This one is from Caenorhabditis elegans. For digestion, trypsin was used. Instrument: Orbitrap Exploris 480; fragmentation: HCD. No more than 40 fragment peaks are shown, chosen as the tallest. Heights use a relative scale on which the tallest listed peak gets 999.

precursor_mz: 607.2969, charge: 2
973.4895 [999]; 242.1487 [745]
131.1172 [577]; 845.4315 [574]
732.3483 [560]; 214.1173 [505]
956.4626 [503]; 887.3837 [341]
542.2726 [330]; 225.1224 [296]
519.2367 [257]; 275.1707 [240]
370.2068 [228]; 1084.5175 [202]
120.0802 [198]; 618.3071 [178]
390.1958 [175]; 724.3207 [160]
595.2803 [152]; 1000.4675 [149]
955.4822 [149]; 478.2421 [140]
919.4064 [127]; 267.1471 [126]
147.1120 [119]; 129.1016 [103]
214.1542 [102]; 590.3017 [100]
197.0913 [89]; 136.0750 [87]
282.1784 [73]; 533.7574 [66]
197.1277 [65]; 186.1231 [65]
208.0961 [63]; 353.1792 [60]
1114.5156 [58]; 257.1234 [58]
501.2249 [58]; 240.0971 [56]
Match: VNIYEGNYNK, near certain
Modified residues: none | Elemental formula: C54H80N14O18 | Mass error: +1.4 ppm | Cleavages seen: 6 of 9 | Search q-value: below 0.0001 | From protein: Pre-mRNA-splicing factor SYF1 (syf-1, P91175)
Ions assigned:
| m/z | ion |
|---|---|
| 147.1120 | y1 |
| 595.2803 | y5 |
| 724.3207 | y6 |
| 887.3837 | y7 |
| 1000.4675 | y8 |
| 1114.5156 | y9 |
| 214.1173 | b2 |
| 129.1016 | y1-H2O |
| 197.0913 | b2-NH3 |
| 186.1231 | a2 |
| 136.0750 | immonium Y |